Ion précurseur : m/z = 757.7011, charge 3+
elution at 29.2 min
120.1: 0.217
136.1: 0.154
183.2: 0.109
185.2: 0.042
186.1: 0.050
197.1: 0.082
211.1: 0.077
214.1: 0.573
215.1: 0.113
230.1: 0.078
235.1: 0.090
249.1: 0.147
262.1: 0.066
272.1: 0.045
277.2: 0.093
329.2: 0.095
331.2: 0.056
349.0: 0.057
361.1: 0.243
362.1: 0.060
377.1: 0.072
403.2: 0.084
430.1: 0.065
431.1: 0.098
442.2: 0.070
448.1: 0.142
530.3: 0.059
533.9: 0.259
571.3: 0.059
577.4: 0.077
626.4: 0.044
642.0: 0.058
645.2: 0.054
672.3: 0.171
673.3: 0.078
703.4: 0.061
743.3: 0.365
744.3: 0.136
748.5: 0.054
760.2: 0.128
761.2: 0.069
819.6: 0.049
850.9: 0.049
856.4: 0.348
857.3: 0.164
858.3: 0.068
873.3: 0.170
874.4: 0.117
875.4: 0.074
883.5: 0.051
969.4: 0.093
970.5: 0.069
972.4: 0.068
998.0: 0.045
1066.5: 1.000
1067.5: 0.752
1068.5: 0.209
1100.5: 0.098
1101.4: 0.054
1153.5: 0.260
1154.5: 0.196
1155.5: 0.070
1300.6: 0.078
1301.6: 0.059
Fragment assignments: 230.1 y3 2+ +HFR, 530.3 y4 +A, 645.2 y5 +D, 760.2 y6 +D, 873.3 y7 +L, 972.4 y8 +V, 1100.5 y10 +GA, 819.6 y15 2+, 883.5 y16 2+ +Q, 998.0 y18 2+ +TQ, 277.2 b2 +YL, 442.2 y3-NH3, 743.3 y6-NH3, 856.4 y7-NH3, 1153.5 b10-H2O, 577.4 b10-H2O 2+, 249.1 a2, 120.1 imm. F, 136.1 imm. Y, 744.3 y6-NH3 isotope, 761.2 y6 isotope, 857.3 y7-NH3 isotope, 874.4 y7 isotope, 1101.4 y10 isotope, 1154.5 b10-H2O isotope
Top hit: YLTQQTMGTFGAVLDDAHFR
How sure: very strong, 99%
Lower-ranked matches: none in contention
Formula: C101H151N27O31S
Precursor error: +1.1 ppm
Backbone bonds with an ion: 10 of 19
Source protein: General transcription factor IIH subunit (Ssl1, Q9VNP8)
Location: 213-232
Organism: Drosophila melanogaster
Precursor neutral mass: 2270.081 Da

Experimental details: Organisms in this study: Drosophila melanogaster and Homo sapiens. Sample details: strain: S2. Digestion: trypsin. MS instrument: Orbitrap Fusion. Fragment masses are of low resolution, good to about 0.5 m/z.